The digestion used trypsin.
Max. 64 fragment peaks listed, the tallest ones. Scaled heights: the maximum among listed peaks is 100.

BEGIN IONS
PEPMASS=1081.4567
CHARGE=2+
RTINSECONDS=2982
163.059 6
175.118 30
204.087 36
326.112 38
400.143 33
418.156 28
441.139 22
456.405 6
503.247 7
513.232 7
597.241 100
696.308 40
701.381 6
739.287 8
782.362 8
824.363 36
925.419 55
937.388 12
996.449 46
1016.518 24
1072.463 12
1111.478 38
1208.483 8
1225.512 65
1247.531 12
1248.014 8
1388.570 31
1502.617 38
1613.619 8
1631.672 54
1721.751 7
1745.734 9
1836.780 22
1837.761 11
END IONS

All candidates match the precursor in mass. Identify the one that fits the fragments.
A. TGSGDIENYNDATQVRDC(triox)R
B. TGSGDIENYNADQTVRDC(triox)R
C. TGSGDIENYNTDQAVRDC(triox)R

Chosen: A (TGSGDIENYNDATQVRDC(triox)R). Per candidate, the matched b and y ions number 17 for A, 15 for B and 14 for C.

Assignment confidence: 90%
Fragment ions: 175.12 (y1), 326.11 (y2), 400.14 (b5-H2O), 418.16 (b5), 441.14 (y3), 513.23 (b6-H2O), 597.24 (y4), 696.31 (y5), 824.36 (y6), 925.42 (y7), 937.39 (b9), 996.45 (y8), 1072.46 (p-H2O 2+), 1111.48 (y9), 1208.48 (y10-NH3), 1225.51 (y10), 1388.57 (y11), 1502.62 (y12), 1631.67 (y13), 1721.75 (b16), 1836.78 (b17)